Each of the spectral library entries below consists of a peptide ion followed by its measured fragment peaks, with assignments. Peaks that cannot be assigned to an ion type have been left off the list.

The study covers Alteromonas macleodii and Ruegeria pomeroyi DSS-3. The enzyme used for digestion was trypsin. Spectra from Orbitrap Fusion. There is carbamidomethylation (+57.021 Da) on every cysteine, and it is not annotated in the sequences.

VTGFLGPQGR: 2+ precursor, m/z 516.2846
m=155.081;h=2 [int GP]  m=158.092;h=3 [y1-NH3]  m=159.076;h=4 [int TG]  m=173.128;h=33 [a2]  m=175.119;h=11 [y1]
m=177.102;h=8 [int GF-CO]  m=183.112;h=9 [b2-H2O]  m=201.123;h=26 [b2]  m=205.097;h=6 [int GF]  m=226.118;h=6 [int PQ]
m=232.140;h=5 [y2]  m=233.164;h=40 [int FL-CO]  m=240.134;h=24 [b3-H2O]  m=258.144;h=8 [b3]  m=261.159;h=18 [int FL]
m=283.140;h=4 [int GPQ]  m=288.134;h=2 [int TGF-H2O]  m=306.144;h=22 [int TGF]  m=314.180;h=3 [y6++]  m=318.180;h=3 [int GFL]
m=377.217;h=15 [a4]  m=405.214;h=4 [b4]  m=419.228;h=4 [int TGFL]  m=440.224;h=5 [y4-NH3]  m=457.251;h=26 [y4]
m=497.246;h=10 [y5-NH3]  m=514.272;h=100 [y5]  m=518.293;h=5 [b5]  m=610.331;h=3 [y6-NH3]  m=627.356;h=61 [y6]
m=774.424;h=12 [y7]  m=814.421;h=3 [y8-NH3]  m=831.445;h=77 [y8]  m=932.492;h=23 [y9]
Conf.: 99%

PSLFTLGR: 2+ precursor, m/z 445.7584
m=157.097;h=37 [a2]  m=157.108;h=5 [y1-H2O]  m=158.092;h=13 [y1-NH3]  m=167.081;h=41 [b2-H2O]  m=171.112;h=6 [int LG]
m=173.128;h=6 [int SL-CO]  m=175.119;h=49 [y1]  m=185.091;h=45 [b2]  m=197.128;h=12 [int TL-H2O]  m=201.123;h=26 [int SL]
m=215.114;h=6 [y2-NH3]  m=215.139;h=10 [int TL]  m=232.139;h=11 [y2]  m=249.123;h=6 [int FT]  m=280.165;h=15 [b3-H2O]
m=298.175;h=7 [b3]  m=328.197;h=12 [y3-NH3]  m=345.223;h=12 [y3]  m=593.340;h=67 [y5]  m=706.424;h=65 [y6]
m=775.446;h=13 [y7-H2O]  m=793.455;h=100 [y7]
Conf.: 99%

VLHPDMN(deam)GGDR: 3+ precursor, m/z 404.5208
m=158.092;h=25 [y1-NH3]  m=175.119;h=100 [y1]  m=185.165;h=52 [a2]  m=213.159;h=10 [b2]  m=273.119;h=8 [y2-NH3]
m=281.653;h=12 [b5++]  m=290.146;h=18 [y2]  m=332.208;h=8 [b3-H2O]  m=347.167;h=24 [y3]  m=350.147;h=28 [int HPD]
m=350.218;h=54 [b3]  m=463.231;h=13 [int LHPD]  m=501.205;h=7 [y5-H2O]  m=502.190;h=16 [y5-NH3]  m=519.216;h=68 [y5]
m=562.298;h=41 [b5]  m=650.256;h=16 [y6]  m=844.331;h=13 [y8-H2O]  m=862.335;h=24 [y8]
Conf.: 90%

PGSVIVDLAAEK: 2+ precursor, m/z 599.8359
m=155.081;h=82 [b2]  m=224.103;h=51 [b3-H2O]  m=242.113;h=100 [b3]  m=258.144;h=24 [y2-H2O]  m=276.155;h=25 [y2]
m=300.155;h=18 [int DLA]  m=313.186;h=65 [a4]  m=323.170;h=62 [b4-H2O]  m=328.186;h=24 [int IVD]  m=341.181;h=69 [b4]
m=347.194;h=51 [y3]  m=371.191;h=16 [int DLAA]  m=418.229;h=42 [y4]  m=426.272;h=16 [a5]  m=454.267;h=22 [b5]
m=531.312;h=46 [y5]  m=646.340;h=51 [y6]  m=745.407;h=88 [y7]  m=858.491;h=80 [y8]  m=957.560;h=17 [y9]
m=1044.593;h=27 [y10]  m=1101.614;h=57 [y11]
Conf.: 99%

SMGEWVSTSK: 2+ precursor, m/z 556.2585
m=159.076;h=4 [int GE-CO]  m=159.091;h=29 [W immonium]  m=171.076;h=6 [int ST-H2O]  m=187.071;h=9 [int GE]  m=189.069;h=3 [int MG]
m=189.087;h=3 [int ST]  m=191.084;h=100 [a2]  m=216.134;h=5 [y2-H2O]  m=219.079;h=31 [b2]  m=234.144;h=18 [y2]
m=258.160;h=7 [int WV-CO]  m=276.101;h=15 [b3]  m=286.155;h=5 [int WV]  m=316.129;h=4 [int EW]  m=317.182;h=2 [y3-H2O]
m=318.111;h=4 [int MGE]  m=335.192;h=19 [y3]  m=373.148;h=21 [int GEW]  m=373.185;h=2 [int WVS]  m=377.148;h=3 [a4]
m=404.214;h=6 [y4-H2O]  m=405.144;h=3 [b4]  m=422.224;h=55 [y4]  m=472.218;h=6 [int GEWV]  m=521.292;h=27 [y5]
m=689.359;h=2 [y6-H2O]  m=707.371;h=38 [y6]  m=818.397;h=3 [y7-H2O]  m=836.413;h=8 [y7]  m=875.423;h=7 [y8-H2O]
m=893.434;h=88 [y8]
Conf.: 99%